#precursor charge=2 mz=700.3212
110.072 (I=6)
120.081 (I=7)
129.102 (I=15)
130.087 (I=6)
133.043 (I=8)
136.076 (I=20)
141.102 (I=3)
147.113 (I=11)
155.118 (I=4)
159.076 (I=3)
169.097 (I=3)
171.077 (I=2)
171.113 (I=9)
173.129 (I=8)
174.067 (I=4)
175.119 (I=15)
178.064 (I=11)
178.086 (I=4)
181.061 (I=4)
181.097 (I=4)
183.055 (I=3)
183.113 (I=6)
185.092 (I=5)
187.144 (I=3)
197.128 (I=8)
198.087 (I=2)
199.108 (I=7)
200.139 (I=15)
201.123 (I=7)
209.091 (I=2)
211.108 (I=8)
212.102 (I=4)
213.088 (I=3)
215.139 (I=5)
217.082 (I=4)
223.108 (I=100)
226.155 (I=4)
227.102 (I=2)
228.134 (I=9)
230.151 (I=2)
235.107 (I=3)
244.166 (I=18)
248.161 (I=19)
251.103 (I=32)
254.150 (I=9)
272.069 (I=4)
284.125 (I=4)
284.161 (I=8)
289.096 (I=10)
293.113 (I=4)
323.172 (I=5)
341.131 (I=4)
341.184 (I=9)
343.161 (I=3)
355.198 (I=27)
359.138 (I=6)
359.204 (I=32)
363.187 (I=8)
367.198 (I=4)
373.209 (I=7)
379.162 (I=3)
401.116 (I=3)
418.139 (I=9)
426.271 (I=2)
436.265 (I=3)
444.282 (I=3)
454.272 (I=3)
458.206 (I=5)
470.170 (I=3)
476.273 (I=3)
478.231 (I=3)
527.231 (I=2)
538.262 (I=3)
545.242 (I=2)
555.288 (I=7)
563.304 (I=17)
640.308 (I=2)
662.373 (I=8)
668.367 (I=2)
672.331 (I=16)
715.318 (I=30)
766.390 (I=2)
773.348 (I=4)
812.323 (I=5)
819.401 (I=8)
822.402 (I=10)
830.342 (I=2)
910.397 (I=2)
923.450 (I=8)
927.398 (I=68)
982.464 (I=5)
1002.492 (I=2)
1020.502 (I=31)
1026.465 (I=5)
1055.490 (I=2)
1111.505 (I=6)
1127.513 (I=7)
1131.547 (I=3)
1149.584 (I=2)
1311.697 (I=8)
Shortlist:
  SYEPTC(+57.02)VSIDTK (99%)
Mods: carbamidomethylation on C6; Share of listed intensity explained: 37%; Backbone bonds with an ion: 10 of 11; Measured neutral mass: 1398.628 Da; Cleavage: one end was not made by the enzyme
Annotated peaks:
m/z 129.102: y_1-H2O
m/z 130.087: y_1-NH3
m/z 133.043: imm. C(cam)
m/z 136.076: imm. Y
m/z 147.113: y_1
m/z 223.108: a_2
m/z 230.151: y_2-H2O
m/z 248.161: y_2
m/z 251.103: b_2
m/z 341.131: internal PTC(+57.02)-H2O
m/z 359.138: internal PTC(+57.02)
m/z 363.187: y_3
m/z 458.206: internal PTC(+57.02)V
m/z 476.273: y_4
m/z 545.242: internal PTC(+57.02)VS
m/z 563.304: y_5
m/z 662.373: y_6
m/z 822.402: y_7
m/z 923.450: y_8
m/z 1002.492: y_9-H2O
m/z 1020.502: y_9

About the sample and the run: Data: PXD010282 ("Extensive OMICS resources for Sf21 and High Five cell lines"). The study's record names Spodoptera frugiperda and Trichoplusia ni. Recorded for this sample: strain: Sf21; material: cells; extract: tryptic peptides, high pH reversed-phase prefractionated; method: MaxQuant Andromeda peak list, HCD FTMS. Protein digestion was performed with trypsin. The peak lists were processed by MaxQuant, which moves fragments of known charge to their 1+ m/z.